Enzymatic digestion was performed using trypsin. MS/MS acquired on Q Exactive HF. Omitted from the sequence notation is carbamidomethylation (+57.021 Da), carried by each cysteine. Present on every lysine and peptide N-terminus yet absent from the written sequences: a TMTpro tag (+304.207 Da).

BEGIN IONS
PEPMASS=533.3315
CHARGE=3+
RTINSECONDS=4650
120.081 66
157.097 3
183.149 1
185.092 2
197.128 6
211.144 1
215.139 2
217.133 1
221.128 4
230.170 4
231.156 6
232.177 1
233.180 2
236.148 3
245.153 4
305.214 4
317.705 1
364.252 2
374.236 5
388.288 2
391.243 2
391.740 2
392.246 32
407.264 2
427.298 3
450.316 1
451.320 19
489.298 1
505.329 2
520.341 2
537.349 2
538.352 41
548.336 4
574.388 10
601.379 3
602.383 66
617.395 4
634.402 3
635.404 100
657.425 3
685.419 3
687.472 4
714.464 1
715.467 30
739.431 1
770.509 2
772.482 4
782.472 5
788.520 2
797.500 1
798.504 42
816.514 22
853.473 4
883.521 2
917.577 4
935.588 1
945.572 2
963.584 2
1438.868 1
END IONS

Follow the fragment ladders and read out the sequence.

Charge 3+ and m/z 533.3315 put the neutral mass of the precursor at 1596.973 Da.

With water plus a proton (19.018) as the starting point, the y ladder from the C-terminus reads:
y1 451.320: +432.302 = K(+304.21)
y2 538.352: +87.032 = S
y3 635.404: +97.052 = P
y4 782.472: +147.068 = F
y5 883.521: +101.049 = T
The last y ion falls 714.46 short of MH+, which corresponds to a gap, not read here

In the b series, reading runs from the N-terminus and begins at a proton (1.007):
b1 392.246: +391.239 = S with the terminal +304.21
b2 489.298: +97.052 = P
b3 602.383: +113.085 = L/I
b4 715.467: +113.084 = L/I
b5 816.514: +101.047 = T
b6 963.584: +147.070 = F
Delta mass, final b ion to full peptide (MH+ minus water): 616.39 = a gap, not read here

The peptide assignment is SPLLTFPSK, for which the calculated mass is 1596.974 Da. The masses do not tell L from I, so that choice is not read from the ladders.

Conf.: confident
Identified fragments: 451.320 [y1 +K], 538.352 [y2 +S], 635.404 [y3 +P], 782.472 [y4 +F], 391.740 [y4²⁺], 883.521 [y5 +T], 392.246 [b1 +S], 489.298 [b2 +P], 602.383 [b3 +L], 715.467 [b4 +L], 816.514 [b5 +T], 963.584 [b6 +F], 520.341 [y2-H2O], 617.395 [y3-H2O], 798.504 [b5-H2O], 945.572 [b6-H2O], 364.252 [a1], 574.388 [a3], 687.472 [a4], 788.520 [a5], 935.588 [a6], 157.097 [internal-PS-CO], 183.149 [internal-PL-CO], 185.092 [internal-PS], 197.128 [internal-LT-H2O], 211.144 [internal-PL], 215.139 [internal-LT], 120.081 [Imm-F], 305.214 [tag ion]